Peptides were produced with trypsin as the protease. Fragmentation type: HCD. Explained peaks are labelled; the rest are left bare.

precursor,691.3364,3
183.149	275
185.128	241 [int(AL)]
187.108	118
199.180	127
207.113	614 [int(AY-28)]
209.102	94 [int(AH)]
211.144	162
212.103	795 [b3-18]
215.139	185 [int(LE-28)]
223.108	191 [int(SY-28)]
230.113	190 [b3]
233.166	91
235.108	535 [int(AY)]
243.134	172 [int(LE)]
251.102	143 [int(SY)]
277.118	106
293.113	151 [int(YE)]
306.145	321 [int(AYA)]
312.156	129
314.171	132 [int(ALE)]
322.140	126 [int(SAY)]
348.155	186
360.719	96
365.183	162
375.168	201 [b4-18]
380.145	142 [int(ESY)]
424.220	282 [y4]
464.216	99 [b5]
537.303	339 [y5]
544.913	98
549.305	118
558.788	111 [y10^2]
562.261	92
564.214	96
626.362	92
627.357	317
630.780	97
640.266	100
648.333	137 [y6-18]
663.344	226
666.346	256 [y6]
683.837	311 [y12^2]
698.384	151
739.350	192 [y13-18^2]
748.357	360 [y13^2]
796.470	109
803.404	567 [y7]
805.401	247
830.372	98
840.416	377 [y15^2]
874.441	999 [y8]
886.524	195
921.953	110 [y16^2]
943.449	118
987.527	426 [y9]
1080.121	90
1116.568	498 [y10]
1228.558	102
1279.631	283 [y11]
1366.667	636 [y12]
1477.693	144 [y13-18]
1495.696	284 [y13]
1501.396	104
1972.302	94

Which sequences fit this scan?
ASAYALESYEIAHELGGYK
How sure: 0.99

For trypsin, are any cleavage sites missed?
None.

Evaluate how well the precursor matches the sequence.
-1.2 ppm, based on a calculated m/z of 691.3372.